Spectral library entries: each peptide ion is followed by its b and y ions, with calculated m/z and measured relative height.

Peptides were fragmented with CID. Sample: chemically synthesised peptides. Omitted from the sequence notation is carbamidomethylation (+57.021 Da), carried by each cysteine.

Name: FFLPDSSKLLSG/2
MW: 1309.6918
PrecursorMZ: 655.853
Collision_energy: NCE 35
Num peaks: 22
295.14 31 b2
389.24 1 y4
408.23 22 b3
452.24 9 y9^2
505.28 2 b4
508.78 25 y10^2
517.33 3 y5
518.28 6 b9^2
574.82 17 b10^2
582.32 15 y11^2
604.37 82 y6
618.34 100 b11^2
620.31 8 b5
691.40 2 y7
707.34 2 b6
794.37 3 b7
806.43 4 y8
903.48 99 y9
922.47 2 b8
1016.56 11 y10
1035.55 5 b9
1148.64 19 b10

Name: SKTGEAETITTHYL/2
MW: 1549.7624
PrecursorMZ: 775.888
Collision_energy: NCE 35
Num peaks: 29
295.17 4 y2
317.18 2 b3
374.20 2 b4
402.69 3 b8^2
432.22 11 y3
489.25 1 y8^2
503.25 11 b5
533.27 7 y4
574.28 6 b6
589.29 1 y10^2
617.80 2 y11^2
628.81 29 b12^2
634.32 23 y5
668.33 2 y12^2
703.33 12 b7
710.34 100 b13^2
732.37 4 y13^2
747.40 13 y6
804.37 5 b8
848.45 18 y7
917.46 22 b9
977.49 14 y8
1018.51 9 b10
1048.53 24 y9
1119.55 10 b11
1177.57 5 y10
1234.59 15 y11
1256.61 12 b12
1335.64 32 y12

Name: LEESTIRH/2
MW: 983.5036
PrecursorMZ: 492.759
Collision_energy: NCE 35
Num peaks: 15
156.08 20 y1
243.13 52 b2
312.18 21 y2
372.18 54 b3
415.22 9 b7^2
425.26 19 y3
436.22 18 y7^2
459.21 2 b4
526.31 15 y4
560.26 3 b5
613.34 46 y5
673.34 1 b6
742.38 100 y6
829.44 57 b7
871.43 7 y7

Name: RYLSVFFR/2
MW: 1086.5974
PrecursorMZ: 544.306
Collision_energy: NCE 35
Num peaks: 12
175.12 33 y1
322.19 4 y2
433.26 8 b3
469.26 12 y3
520.29 8 b4
568.32 8 y4
619.36 54 b5
655.36 25 y5
766.42 100 b6
768.44 54 y6
913.49 79 b7
931.50 96 y7

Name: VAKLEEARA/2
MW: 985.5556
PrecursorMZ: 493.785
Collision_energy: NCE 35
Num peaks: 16
171.11 2 b2
246.16 3 y2
299.21 7 b3
317.19 19 y3
408.73 100 y7^2
412.29 27 b4
444.25 34 y8^2
446.24 15 y4
449.26 25 b8^2
541.33 6 b5
575.28 54 y5
670.38 13 b6
688.36 68 y6
741.41 2 b7
816.46 10 y7
887.49 2 y8

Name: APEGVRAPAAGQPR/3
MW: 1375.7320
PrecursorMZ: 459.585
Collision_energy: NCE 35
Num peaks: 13
169.10 9 b2
272.17 3 y2
298.14 5 b3
348.69 5 y7^2
425.23 5 b9^2
454.23 3 b5
511.80 5 y10^2
528.29 5 y5
540.31 34 y11^2
599.33 2 y6
604.83 100 y12^2
653.35 10 y13^2
681.37 3 b7

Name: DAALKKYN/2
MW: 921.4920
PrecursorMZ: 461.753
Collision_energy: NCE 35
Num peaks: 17
133.06 3 y1
187.07 20 b2
258.11 28 b3
276.66 2 y4^2
296.12 6 y2
314.19 2 b6^2
333.20 12 y5^2
368.72 49 y6^2
371.19 10 b4
395.73 26 b7^2
404.24 100 y7^2
424.22 21 y3
499.29 2 b5
552.31 31 y4
665.40 19 y5
736.44 11 y6
790.45 12 b7

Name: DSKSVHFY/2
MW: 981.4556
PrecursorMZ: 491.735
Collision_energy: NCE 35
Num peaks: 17
182.08 10 y1
203.07 2 b2
283.14 2 y4^2
327.66 29 b6^2
329.15 44 y2
331.16 2 b3
390.71 20 y6^2
401.20 51 b7^2
418.19 2 b4
434.22 100 y7^2
466.21 10 y3
517.26 3 b5
565.28 4 y4
652.31 26 y5
654.32 61 b6
780.40 4 y6
801.39 8 b7

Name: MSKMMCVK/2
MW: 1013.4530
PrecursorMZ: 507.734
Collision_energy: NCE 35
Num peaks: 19
147.11 2 y1
219.08 5 b2
246.18 5 y2
269.13 1 y4^2
334.65 1 y5^2
347.17 10 b3
385.15 4 b6^2
398.70 88 y6^2
406.21 14 y3
434.68 5 b7^2
442.21 64 y7^2
478.22 31 b4
537.25 45 y4
609.26 9 b5
668.29 100 y5
769.29 5 b6
796.39 30 y6
868.35 26 b7
883.42 35 y7